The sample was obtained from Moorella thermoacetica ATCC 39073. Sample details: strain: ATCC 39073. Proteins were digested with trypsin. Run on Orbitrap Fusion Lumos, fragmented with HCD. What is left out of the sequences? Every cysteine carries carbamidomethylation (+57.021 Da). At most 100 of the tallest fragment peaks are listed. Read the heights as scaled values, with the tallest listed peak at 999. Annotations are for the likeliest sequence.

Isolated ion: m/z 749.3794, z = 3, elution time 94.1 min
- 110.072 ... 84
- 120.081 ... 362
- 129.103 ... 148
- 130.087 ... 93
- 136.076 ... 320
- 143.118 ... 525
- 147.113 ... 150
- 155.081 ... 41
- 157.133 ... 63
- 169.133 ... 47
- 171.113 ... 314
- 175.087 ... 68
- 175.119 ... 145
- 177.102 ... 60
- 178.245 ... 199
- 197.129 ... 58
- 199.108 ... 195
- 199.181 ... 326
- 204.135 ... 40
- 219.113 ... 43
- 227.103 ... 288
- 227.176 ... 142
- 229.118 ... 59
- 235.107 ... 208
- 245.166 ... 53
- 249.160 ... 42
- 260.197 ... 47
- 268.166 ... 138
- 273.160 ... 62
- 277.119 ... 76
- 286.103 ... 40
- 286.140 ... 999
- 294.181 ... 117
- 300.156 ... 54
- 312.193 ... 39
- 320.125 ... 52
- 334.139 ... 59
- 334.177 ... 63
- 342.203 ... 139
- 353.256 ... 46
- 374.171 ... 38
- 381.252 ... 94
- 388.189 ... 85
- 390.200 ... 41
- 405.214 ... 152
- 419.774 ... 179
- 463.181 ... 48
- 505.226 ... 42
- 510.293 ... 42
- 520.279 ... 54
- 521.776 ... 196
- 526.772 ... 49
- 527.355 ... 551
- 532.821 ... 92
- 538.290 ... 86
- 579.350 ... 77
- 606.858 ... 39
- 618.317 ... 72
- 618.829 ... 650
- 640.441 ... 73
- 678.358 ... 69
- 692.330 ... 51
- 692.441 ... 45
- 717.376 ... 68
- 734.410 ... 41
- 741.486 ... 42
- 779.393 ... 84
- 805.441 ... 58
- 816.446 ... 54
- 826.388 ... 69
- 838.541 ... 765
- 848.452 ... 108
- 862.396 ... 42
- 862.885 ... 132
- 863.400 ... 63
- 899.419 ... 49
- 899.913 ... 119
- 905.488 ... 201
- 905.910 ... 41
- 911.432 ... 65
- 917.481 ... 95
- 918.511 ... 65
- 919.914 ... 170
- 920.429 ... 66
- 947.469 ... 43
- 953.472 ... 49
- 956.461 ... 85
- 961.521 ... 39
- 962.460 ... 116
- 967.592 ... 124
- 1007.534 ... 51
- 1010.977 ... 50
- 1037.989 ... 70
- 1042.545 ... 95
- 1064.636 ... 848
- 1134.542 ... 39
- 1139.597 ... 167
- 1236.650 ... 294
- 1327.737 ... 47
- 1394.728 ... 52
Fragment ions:
- 286.14: GLD internal
- 618.83: y_12^2
- 120.08: imm F
- 199.18: a_2
- 136.08: imm Y
- 1236.65: y_12
- 905.49: y_9
- 521.78: y_10^2
- 1139.60: y_11
- 175.12: y_1
- 227.18: b_2
- 342.20: b_3
- 1042.55: y_10
- 110.07: imm H
- 779.39: y_15^2
- 678.36: y_6
- 334.14: DAF internal
- 300.16: LDA internal
- 1394.73: y_14
- 463.18: DAFE internal
Putative peptide: LLDAFEYGTPPHGGIAFGLDR
Confidence in the match: 99%
Mods: none; Theoretical neutral mass: 2245.1168 Da; Share of listed intensity explained: 33%; Specificity: one end was not made by the enzyme; Order not fixed by the main ion series: A4-E6, G8-T9, G13-I15, A16-D20